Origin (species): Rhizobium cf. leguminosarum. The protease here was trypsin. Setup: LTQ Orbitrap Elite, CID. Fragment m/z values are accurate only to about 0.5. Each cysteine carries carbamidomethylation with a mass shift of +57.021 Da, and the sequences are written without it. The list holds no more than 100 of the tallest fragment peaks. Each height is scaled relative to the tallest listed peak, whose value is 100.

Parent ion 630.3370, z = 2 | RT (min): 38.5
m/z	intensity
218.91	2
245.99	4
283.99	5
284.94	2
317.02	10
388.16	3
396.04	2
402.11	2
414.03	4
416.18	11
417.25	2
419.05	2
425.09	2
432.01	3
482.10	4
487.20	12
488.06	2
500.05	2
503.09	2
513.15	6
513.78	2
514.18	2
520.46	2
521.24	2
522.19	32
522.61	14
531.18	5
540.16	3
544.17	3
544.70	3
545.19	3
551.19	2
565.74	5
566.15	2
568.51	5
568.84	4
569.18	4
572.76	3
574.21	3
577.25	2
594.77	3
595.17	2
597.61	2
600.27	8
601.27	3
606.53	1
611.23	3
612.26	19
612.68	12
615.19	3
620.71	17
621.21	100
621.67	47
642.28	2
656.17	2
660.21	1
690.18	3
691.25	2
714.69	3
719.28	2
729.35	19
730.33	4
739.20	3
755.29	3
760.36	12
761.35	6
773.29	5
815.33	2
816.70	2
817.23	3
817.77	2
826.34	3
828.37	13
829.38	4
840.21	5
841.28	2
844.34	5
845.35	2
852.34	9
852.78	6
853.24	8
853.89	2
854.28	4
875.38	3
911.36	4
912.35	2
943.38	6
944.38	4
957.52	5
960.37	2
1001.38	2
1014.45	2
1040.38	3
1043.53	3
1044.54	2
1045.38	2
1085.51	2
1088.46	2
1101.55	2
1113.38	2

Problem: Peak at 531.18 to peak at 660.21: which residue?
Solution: The separation is 129.03, consistent with glutamate (E) at residue mass 129.04.

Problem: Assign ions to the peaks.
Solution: 245.99 -> y2 | 317.02 -> y3 | 416.18 -> y4 | 487.20 -> y5 | 600.27 -> y6 | 729.35 -> y7 | 828.37 -> y8 | 957.52 -> y9 | 522.61 -> y10++ | 1101.55 -> y11 | 432.01 -> b5 | 531.18 -> b6 | 660.21 -> b7 | 773.29 -> b8 | 844.34 -> b9 | 943.38 -> b10 | 1014.45 -> b11 | 1085.51 -> b12 | 414.03 -> b5-H2O | 513.15 -> b6-H2O | 755.29 -> b8-H2O | 826.34 -> b9-H2O | 621.21 -> p-H2O++ | 417.25 -> y4 iso1 | 488.06 -> y5 iso1 | 601.27 -> y6 iso1 | 730.33 -> y7 iso1 | 829.38 -> y8 iso1 | 845.35 -> b9 iso1 | 944.38 -> b10 iso1

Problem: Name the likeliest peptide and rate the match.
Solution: ASGSEVEIAVAAR [high, 90%]

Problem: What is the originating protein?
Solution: Transketolase (A4U53_22095, A0A179BRT5, Rhizobium leguminosarum), residues 551 to 563 (shared; other genes: 11).

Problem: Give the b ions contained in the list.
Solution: b5, b6, b7, b8, b9, b10, b11 and b12.